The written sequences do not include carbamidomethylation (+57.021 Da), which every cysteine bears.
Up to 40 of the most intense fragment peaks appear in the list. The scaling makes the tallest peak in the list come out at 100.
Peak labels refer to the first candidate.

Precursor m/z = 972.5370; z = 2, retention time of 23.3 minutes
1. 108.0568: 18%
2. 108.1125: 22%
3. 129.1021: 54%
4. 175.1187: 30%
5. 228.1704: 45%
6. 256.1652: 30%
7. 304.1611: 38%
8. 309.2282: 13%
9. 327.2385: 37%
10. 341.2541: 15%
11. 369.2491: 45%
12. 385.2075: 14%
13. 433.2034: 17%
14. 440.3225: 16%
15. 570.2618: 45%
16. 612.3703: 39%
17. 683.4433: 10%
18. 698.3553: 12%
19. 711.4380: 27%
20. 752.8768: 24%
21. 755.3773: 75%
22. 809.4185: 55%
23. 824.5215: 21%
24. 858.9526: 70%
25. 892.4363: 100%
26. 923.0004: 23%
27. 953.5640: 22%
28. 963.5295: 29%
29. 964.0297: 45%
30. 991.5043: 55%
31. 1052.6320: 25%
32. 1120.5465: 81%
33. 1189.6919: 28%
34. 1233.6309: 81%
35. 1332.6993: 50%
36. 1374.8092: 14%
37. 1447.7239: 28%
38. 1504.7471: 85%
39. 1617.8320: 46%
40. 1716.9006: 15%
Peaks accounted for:
y(1) 175.1187
y(2) 304.1611
y(3) 433.2034
y(4) 570.2618
y(5) 698.3553
y(6) 755.3773
y(7) 892.4363
y(8) 991.5043
y(9) 1120.5465
y(10) 1233.6309
y(11) 1332.6993
y(12) 1447.7239
y(13) 1504.7471
y(13)^2 752.8768
y(14) 1617.8320
y(14)^2 809.4185
y(15) 1716.9006
y(15)^2 858.9526
y(16)^2 923.0004
b(2) 228.1704
b(3) 327.2385
b(4) 440.3225
b(6) 612.3703
b(7) 711.4380
b(8) 824.5215
b(9) 953.5640
b(10) 1052.6320
b(11) 1189.6919
b(13) 1374.8092
b(3)-H2O 309.2282
a(7) 683.4433
parent-H2O^2 963.5295
parent-NH3^2 964.0297
internal-KVL 341.2541
internal-VLGD 385.2075
Best candidate: VKVLGDVIEVHGKHEER
Match probability: 0.99
PTMs: none
Formula: C85H142N26O26
Calculated mass: 1943.0589 Da
Backbone bonds with an ion: 16 of 16
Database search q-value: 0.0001
From protein: Alpha-crystallin B chain (CRYAB, P02511)
Protein's organism: Homo sapiens
Neutral mass: 1943.059 Da

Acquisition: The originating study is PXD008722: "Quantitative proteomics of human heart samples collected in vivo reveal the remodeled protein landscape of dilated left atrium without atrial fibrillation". The material is from Homo sapiens. Recorded for this sample: material: right atrium biopsy; clinical group: mitral valve regurgitation; fraction: 4. Enzymatic digestion was performed using trypsin. Mass spectrometer Q Exactive, fragmentation HCD.